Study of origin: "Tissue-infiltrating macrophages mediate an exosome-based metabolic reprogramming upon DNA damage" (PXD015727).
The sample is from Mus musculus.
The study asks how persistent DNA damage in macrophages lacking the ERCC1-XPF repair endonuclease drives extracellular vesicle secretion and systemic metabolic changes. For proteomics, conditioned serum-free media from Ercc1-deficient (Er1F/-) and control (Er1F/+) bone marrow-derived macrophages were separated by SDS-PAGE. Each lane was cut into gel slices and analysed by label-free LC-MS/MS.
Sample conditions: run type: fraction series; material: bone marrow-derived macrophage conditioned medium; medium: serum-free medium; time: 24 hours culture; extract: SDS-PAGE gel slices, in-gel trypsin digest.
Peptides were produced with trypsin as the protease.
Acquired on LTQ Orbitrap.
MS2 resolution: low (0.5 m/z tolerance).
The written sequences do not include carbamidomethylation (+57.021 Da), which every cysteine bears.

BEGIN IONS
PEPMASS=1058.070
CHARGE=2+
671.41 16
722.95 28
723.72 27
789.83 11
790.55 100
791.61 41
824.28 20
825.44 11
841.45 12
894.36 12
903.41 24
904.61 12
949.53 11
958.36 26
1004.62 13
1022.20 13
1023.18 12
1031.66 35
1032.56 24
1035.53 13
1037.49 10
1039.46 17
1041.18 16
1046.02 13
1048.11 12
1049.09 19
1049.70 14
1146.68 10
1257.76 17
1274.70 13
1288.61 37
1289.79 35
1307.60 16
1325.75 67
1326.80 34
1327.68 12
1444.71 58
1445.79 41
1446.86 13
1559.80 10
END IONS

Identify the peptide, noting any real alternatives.
AEELLDGIQDKIPTFQGLK
Reliability: 99%
Could also be: none found

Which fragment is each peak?
y7 790.55; y8 903.41; y9 1031.66; y10 1146.68; y11 1274.70; y13 1444.71; y13^2 722.95; y14 1559.80; y17^2 958.36; b6 671.41; b8 841.45; b12 1325.75; y11-NH3 1257.76; b12-H2O 1307.60; parent-H2O^2 1049.09; y7 isotope 791.61; y8 isotope 904.61; y9 isotope 1032.56; b12 isotope 1326.80; y13 isotope 1445.79

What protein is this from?
N-acetylneuraminate lyase (Npl, Q9DCJ9), residues 155 to 173.

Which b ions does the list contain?
b6, b8 and b12.